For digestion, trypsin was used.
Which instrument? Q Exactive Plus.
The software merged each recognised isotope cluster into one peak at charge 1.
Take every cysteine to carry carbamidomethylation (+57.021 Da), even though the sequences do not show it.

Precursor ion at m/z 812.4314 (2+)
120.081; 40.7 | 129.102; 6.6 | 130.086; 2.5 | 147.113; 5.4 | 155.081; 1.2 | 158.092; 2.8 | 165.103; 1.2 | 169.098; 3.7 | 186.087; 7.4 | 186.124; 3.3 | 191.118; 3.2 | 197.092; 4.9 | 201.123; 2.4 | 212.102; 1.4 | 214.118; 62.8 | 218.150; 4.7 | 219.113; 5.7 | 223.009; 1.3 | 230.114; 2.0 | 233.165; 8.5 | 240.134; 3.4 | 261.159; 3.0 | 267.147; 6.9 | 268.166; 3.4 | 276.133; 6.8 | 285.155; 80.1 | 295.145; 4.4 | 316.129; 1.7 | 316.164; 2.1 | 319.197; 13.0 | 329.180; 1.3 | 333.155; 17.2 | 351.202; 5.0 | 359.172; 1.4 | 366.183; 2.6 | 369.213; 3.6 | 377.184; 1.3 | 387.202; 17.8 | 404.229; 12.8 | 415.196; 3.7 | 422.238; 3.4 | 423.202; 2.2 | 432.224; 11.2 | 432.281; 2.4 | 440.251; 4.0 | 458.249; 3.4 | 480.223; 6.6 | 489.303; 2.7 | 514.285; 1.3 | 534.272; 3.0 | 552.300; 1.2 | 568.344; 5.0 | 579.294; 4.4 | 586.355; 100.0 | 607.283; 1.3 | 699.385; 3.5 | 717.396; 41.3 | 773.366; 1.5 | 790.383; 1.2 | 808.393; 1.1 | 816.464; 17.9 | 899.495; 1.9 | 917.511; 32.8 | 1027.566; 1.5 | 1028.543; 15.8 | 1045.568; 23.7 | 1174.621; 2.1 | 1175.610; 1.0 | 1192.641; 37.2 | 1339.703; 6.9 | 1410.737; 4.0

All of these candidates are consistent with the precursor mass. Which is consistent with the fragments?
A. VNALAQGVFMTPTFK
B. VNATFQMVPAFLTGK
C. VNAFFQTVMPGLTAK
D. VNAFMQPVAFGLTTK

Chosen: C (VNAFFQTVMPGLTAK). Tally of matched b and y ions: 5 for A, 5 for B, 18 for C and 8 for D.

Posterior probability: 0.99
Peak identities: 120.081: imm F; 129.102: y1-18; 130.086: y1-17; 147.113: y1; 155.081: int PG; 158.092: int NA-28; 186.087: int NA; 186.124: a2; 191.118: int AF-28; 197.092: b2-17; 201.123: y2-17; 212.102: int QT-18; 214.118: b2; 218.150: y2; 219.113: int AF; 230.114: int QT; 267.147: b3-18; 268.166: int PGL; 276.133: int FQ; 285.155: b3; 295.145: int FF; 319.197: y3; 329.180: int QTV; 333.155: int NAF; 359.172: int FQT-18; 366.183: int AFF; 369.213: int PGLT; 377.184: int FQT; 404.229: a4; 415.196: b4-17; 423.202: int FFQ; 432.224: b4; 432.281: y4; 440.251: int PGLTA; 480.223: int NAFF; 489.303: y5; 514.285: y10-18^2; 568.344: y6-18; 579.294: b5; 586.355: y6; 699.385: y7-18; 717.396: y7; 790.383: b7-18; 808.393: b7; 816.464: y8; 899.495: y9-18; 917.511: y9; 1027.566: y10-18; 1028.543: y10-17; 1045.568: y10; 1174.621: y11-18; 1175.610: y11-17; 1192.641: y11; 1339.703: y12; 1410.737: y13